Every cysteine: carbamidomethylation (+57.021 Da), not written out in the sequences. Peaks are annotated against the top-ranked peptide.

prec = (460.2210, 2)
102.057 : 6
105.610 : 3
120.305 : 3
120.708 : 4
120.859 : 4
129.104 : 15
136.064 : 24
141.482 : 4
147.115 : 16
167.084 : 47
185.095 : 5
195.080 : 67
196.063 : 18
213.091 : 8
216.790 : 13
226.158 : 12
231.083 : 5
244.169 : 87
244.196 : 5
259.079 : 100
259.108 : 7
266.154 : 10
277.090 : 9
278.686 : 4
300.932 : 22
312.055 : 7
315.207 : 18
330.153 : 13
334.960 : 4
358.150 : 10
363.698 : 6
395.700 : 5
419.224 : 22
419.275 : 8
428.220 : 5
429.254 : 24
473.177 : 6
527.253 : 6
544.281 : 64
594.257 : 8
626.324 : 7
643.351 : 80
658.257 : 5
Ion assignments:
| m/z | ion |
|---|---|
| 259.079 | b2-H2O |
| 244.169 | y2 |
| 643.351 | y6 |
| 544.281 | y5 |
| 429.254 | y4 |
| 315.207 | y3 |
| 147.115 | y1 |
| 129.104 | y1-H2O |
| 226.158 | y2-H2O |
| 358.150 | b3-H2O |
| 277.090 | b2 |
| 213.091 | b2-CH4SO |
| 626.324 | y6-NH3 |
| 363.698 | y7-CH4SO++ |
| 527.253 | y5-NH3 |
| 473.177 | b4-H2O |
| 102.057 | a1 |
| 428.220 | p-CH4SO++ |
| 395.700 | y7++ |
| 658.257 | b6-H2O |
What it could be: {"EM[Oxidation]VDNAPK": "firm"}
PTMs: oxidation on M2 | Elemental formula: C37H62N10O15S | Theoretical neutral mass: 918.4117 Da | Mass error: +17.1 ppm | Explained intensity: 62% | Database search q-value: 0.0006 | Protein: Large ribosomal subunit protein bL12 (rplL, A0A1D2L462) | Protein positions: 85-92 | Observed mass: 918.427 Da

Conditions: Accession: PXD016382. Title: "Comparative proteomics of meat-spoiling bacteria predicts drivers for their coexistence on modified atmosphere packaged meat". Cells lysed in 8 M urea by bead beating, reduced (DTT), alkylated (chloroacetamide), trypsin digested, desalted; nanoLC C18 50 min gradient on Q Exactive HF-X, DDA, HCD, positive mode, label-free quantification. Conditions of this sample: material: bacterial cells; medium: meat simulation medium; time: exponential growth phase. Digest: trypsin. Note that the data were acquired on Q Exactive HF-X with HCD fragmentation.